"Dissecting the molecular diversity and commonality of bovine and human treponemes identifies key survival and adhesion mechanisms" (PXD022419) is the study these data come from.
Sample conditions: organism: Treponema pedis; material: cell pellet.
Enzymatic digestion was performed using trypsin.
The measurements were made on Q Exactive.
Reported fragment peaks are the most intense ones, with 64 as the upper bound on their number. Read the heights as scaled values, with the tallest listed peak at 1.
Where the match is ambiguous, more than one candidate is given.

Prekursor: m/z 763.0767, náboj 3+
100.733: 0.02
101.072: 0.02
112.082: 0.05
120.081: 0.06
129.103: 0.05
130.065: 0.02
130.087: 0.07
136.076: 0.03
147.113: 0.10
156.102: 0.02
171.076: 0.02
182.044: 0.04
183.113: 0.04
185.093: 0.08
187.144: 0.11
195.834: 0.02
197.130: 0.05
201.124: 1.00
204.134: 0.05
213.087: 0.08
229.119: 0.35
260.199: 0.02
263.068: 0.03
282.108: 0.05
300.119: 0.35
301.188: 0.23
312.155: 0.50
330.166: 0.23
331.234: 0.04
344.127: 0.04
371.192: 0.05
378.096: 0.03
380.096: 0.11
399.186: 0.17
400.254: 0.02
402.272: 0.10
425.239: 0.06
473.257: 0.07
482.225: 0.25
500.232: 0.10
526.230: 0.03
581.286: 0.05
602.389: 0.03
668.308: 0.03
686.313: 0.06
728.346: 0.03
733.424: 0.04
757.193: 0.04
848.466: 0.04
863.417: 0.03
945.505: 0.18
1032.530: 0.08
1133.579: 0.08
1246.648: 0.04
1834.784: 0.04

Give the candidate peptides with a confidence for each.
DITLPSDVTVLTSPDMTVAAIK [secure, 99%]

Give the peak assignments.
147.113,y1
260.199,y2
331.234,y3
402.272,y4
602.389,y6
733.424,y7
848.466,y8
945.505,y9
473.257,y9^2
1032.530,y10
1133.579,y11
229.119,b2
330.166,b3
129.103,y1-H2O
130.087,y1-NH3
312.155,b3-H2O
425.239,b4-H2O
201.124,a2
185.093,int(PS)
213.087,int(PD)
282.108,int(PSD-H2O)
300.119,int(PSD)
344.127,int(PDM)
399.186,int(PSDV)
500.232,int(PSDVT)

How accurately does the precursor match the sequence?
The theoretical m/z is 763.0749, which gives an error of +2.4 ppm.